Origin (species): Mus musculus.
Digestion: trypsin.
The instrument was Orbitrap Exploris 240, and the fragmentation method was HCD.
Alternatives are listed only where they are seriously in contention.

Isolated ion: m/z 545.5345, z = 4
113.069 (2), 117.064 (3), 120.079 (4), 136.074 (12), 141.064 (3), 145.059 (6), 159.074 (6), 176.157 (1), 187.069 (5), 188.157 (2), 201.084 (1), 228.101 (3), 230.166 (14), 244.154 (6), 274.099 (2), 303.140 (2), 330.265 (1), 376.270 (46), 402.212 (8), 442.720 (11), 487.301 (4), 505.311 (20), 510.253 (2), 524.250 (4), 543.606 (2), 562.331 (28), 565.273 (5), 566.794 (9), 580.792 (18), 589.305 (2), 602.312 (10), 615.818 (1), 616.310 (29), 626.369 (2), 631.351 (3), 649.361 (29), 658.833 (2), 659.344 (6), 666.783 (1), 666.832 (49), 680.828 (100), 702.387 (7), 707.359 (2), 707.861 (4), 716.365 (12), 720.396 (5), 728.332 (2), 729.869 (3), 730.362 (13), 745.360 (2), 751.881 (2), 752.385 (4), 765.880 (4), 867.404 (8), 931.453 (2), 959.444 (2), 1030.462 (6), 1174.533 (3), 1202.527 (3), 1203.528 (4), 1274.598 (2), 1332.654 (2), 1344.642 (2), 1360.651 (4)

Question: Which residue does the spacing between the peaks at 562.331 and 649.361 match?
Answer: Measured gap 87.030 versus residue mass 87.032: a match to serine (S).

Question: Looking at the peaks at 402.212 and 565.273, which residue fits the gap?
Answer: The distance between the peaks is 163.061, which fits the residue mass of tyrosine (Y), 163.063.

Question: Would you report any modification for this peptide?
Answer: Yes. Reportable: a TMT 6/10/11-plex tag on the N-terminus and a TMT 6/10/11-plex tag on K15.

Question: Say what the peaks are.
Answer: 376.27 is y1, 505.31 is y2, 562.33 is y3, 649.36 is y4, 720.40 is y5, 402.21 is b2, 565.27 is b3, 728.33 is b4, 442.72 is b5++, 524.25 is b6++, 580.79 is b7++, 616.31 is b8++, 1360.65 is b9, 680.83 is b9++, 730.36 is b10++, 765.88 is b11++, 487.30 is y2-H2O, 244.15 is y2-H2O++, 631.35 is y4-H2O, 702.39 is y5-H2O, 867.40 is b5-NH3, 1030.46 is b6-NH3, 1332.65 is a9, 117.06 is SG-CO internal, 141.06 is AS-H2O internal, 145.06 is SG internal, 159.07 is AS internal, 187.07 is GE internal, 201.08 is AE internal, 274.10 is SGE internal, 136.07 is imm Y, 230.17 is whole tag

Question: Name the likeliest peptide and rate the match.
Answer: [TMT6plex]-GDYYRYLAEVASGEK[TMT6plex]
Est. probability: 99%

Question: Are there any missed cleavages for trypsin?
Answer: Yes: after R5 (1 in all).